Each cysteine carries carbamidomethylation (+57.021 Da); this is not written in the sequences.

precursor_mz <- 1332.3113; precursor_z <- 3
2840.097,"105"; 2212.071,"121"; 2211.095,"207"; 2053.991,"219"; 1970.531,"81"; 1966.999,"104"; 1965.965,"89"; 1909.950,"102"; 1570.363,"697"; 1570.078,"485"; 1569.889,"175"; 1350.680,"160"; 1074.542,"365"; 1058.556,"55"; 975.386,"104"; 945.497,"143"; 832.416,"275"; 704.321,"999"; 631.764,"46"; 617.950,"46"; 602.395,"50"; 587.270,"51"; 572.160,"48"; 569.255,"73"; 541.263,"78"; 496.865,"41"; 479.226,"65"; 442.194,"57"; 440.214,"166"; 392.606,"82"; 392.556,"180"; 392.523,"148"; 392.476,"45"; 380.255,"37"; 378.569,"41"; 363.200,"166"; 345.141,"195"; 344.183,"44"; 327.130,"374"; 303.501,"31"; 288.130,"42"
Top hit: DQTIELTWEQPTDQVSASGPVTNFYIELKPEDSTR
How sure: 90%
Calculated mass: 3993.9120 Da; Mass error: +0.0 ppm; Matched intensity: 52%; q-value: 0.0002; Observed mass: 3993.912 Da; Order taken from the database: D1-T3, I4-E5, L6-V15, S16-S18, G19-F24, Y25-I26, P30-D32, S33-R35
Labelled peaks:
2840.097,"105" ?; 2212.071,"121" ?; 2211.095,"207" y20; 2053.991,"219" ?; 1970.531,"81" ?; 1966.999,"104" ?; 1965.965,"89" y17; 1909.950,"102" ?; 1570.363,"697" ?; 1570.078,"485" ?; 1569.889,"175" ?; 1350.680,"160" y11; 1074.542,"365" y9; 1058.556,"55" ?; 975.386,"104" ?; 945.497,"143" y8; 832.416,"275" y7; 704.321,"999" y6; 631.764,"46" ?; 617.950,"46" ?; 602.395,"50" ?; 587.270,"51" b5; 572.160,"48" ?; 569.255,"73" b5-H2O; 541.263,"78" int. PTDQV; 496.865,"41" ?; 479.226,"65" ?; 442.194,"57" int. QPTD; 440.214,"166" b4-H2O; 392.606,"82" ?; 392.556,"180" ?; 392.523,"148" ?; 392.476,"45" ?; 380.255,"37" ?; 378.569,"41" ?; 363.200,"166" y3; 345.141,"195" b3; 344.183,"44" int. TIE; 327.130,"374" b3-H2O; 303.501,"31" ?; 288.130,"42" ?

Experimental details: Species: Schistosoma mansoni. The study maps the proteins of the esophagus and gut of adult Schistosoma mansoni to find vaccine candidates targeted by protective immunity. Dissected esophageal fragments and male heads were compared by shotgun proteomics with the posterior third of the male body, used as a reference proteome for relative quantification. The sample: material: esophageal fragment; time: adult, 45 days after mouse infection. The protease used was trypsin.